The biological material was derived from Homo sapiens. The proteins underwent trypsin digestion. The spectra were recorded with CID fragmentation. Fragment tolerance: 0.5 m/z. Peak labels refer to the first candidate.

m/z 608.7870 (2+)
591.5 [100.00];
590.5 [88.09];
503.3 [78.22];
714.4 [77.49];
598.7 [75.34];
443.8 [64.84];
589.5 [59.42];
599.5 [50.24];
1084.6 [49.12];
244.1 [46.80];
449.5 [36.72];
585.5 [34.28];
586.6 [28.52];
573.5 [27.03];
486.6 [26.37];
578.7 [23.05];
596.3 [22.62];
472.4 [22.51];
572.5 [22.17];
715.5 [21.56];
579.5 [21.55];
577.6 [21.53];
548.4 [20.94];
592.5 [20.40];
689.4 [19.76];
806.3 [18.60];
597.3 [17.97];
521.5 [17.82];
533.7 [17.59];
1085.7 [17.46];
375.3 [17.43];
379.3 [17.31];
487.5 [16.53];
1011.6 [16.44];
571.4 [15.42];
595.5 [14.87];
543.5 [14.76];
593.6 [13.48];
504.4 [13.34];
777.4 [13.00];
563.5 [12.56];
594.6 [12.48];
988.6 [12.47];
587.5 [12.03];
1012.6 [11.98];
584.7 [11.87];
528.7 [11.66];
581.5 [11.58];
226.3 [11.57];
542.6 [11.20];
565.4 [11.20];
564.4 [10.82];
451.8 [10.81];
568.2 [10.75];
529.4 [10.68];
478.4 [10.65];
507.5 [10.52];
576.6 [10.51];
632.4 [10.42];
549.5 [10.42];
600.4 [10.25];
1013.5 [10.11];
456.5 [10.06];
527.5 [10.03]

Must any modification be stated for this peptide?
Modifications to report: none.

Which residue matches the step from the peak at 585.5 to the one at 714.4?
The observed gap, 128.9, agrees with the residue mass of glutamate (E), 129.0.

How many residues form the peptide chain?
It contains 11 residues.

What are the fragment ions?
b4 = 456.5, y5 = 503.3, y5 isotope = 504.4, b5 = 585.5, y6 = 632.4, b6 = 714.4, b6 isotope = 715.5, b10 = 1084.6, b10 isotope = 1085.7

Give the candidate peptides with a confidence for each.
KLDVEEPDSAN, 95%

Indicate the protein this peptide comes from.
Nuclear mitotic apparatus protein 1 (NUMA1, Q14980), residues 1822 to 1832.

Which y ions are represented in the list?
y5 and y6.